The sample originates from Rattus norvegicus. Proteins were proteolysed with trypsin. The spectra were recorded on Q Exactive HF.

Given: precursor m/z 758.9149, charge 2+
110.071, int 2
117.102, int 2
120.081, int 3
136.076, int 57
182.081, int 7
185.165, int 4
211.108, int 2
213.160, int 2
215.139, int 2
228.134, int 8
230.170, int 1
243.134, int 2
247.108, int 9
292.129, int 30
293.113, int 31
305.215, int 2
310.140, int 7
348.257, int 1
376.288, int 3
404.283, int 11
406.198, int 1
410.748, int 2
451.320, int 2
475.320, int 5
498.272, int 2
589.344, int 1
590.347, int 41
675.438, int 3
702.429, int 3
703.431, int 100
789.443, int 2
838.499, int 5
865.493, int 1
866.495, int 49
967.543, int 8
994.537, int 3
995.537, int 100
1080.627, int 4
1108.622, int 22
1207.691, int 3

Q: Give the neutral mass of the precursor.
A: Take the m/z, subtract 1.00728, multiply what remains by 2, and you get 1515.815 Da.

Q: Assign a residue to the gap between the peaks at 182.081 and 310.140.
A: For a gap of 128.059, the match is glutamine (Q), with residue mass 128.059.

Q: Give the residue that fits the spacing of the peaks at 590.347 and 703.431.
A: The difference is 113.084, which corresponds to leucine or isoleucine (L/I), residue mass 113.084.

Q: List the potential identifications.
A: [+304.2071]-VADLYELVQY (very strong, 99%)

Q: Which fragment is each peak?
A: b4 = 703.431, b6 = 995.537, imm(Y) = 136.076, b5 = 866.495, b3 = 590.347, y2-NH3 = 293.113, y2-H2O = 292.129, b7 = 1108.622, b1 = 404.283, a6 = 967.543, int VQ = 228.134, y1 = 182.081, y2 = 310.140, a5 = 838.499, b2 = 475.320, int LV-CO = 185.165, a7 = 1080.627, b8 = 1207.691, a4 = 675.438, a1 = 376.288, cleaved tag = 305.215, int EL = 243.134, int LV = 213.160, int EL-CO = 215.139, int LYE = 406.198

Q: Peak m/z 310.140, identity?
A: Identity of m/z 310.140: y2 - the last 2 residues (QY), charge 1+.

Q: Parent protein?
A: Vacuolar protein sorting-associated protein 35 (Vps35, A0A8I6AI89), residues 91 to 100.